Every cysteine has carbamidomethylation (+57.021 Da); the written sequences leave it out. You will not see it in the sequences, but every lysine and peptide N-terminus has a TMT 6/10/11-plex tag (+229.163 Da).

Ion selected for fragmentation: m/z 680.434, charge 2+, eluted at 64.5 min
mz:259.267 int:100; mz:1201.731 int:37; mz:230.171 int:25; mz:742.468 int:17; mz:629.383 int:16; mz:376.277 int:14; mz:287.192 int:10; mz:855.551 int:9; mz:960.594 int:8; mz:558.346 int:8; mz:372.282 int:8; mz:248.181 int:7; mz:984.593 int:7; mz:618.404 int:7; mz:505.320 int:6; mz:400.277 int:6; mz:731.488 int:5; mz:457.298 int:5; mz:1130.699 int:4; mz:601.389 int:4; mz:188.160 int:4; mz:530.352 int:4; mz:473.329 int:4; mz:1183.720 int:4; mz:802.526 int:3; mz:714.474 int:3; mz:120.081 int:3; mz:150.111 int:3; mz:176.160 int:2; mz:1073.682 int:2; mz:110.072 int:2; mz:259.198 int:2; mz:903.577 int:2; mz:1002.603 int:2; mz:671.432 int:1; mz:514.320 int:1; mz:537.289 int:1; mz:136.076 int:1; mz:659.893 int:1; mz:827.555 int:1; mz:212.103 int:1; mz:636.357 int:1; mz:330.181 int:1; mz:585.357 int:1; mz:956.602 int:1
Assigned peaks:
376.277: y1+
505.320: y2+
618.404: y3+
731.488: y4+
802.526: y5+
903.577: y6+
960.594: y7+
1073.682: y8+
287.192: b1+
400.277: b2+
457.298: b3+
558.346: b4+
629.383: b5+
742.468: b6+
855.551: b7+
984.593: b8+
259.198: a1+
372.282: a2+
530.352: a4+
601.389: a5+
714.474: a6+
827.555: a7+
956.602: a8+
671.432: prec-H2O++
230.171: cleaved tag
Top candidate: GIGTALLEK (0.99)
PTMs: only the fixed ones
Elemental formula: C56[13C]8H112N12[15N]2O17
Calculated mass: 1358.8539 Da
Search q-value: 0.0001
Species: Bacillus subtilis
Measured neutral mass: 1358.853 Da
Residues whose order the peaks leave open: none

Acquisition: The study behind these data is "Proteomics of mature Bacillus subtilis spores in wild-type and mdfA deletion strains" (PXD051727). Sample: Bacillus subtilis PY79. Sample details: strain: PY79; material: mature spores; extract: high pH reversed-phase peptide fraction; fraction: 5. Protease for the digest: trypsin. MS/MS acquired on Orbitrap Fusion.